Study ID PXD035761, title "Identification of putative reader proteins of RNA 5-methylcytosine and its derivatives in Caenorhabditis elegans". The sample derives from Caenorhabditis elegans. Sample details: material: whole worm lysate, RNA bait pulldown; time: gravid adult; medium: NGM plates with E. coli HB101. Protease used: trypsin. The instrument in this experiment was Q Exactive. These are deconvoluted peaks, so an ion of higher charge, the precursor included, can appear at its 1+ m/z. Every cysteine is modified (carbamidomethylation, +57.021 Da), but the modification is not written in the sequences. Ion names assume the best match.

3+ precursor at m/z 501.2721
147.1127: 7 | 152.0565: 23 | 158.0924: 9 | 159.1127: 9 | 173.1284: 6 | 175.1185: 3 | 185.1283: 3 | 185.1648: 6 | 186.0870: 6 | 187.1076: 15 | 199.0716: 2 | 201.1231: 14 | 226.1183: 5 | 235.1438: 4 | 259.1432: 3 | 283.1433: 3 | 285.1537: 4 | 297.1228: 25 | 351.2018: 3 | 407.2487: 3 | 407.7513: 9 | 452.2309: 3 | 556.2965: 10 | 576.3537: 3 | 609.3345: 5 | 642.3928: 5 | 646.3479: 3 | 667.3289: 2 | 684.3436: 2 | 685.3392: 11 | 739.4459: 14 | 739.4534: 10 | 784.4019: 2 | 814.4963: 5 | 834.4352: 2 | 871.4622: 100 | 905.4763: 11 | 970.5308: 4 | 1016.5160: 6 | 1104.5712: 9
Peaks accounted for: y1 147.1127 | a2 158.0924 | b2 186.0870 | b3 285.1537 | y5 576.3537 | y11 2+ 609.3345 | y7 834.4352 | y8 905.4763 | y9-NH3 1016.5160 | y10 1104.5712
Call: NAVLAQAEELGMKK - 99%
Chemical formula: C64H112N18O21S
Explained intensity: 17%
Backbone bonds with an ion: 7 of 13
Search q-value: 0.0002
From protein: DUF1014-domain-containing protein (CELE_Y41D4B.11, Q95Y11)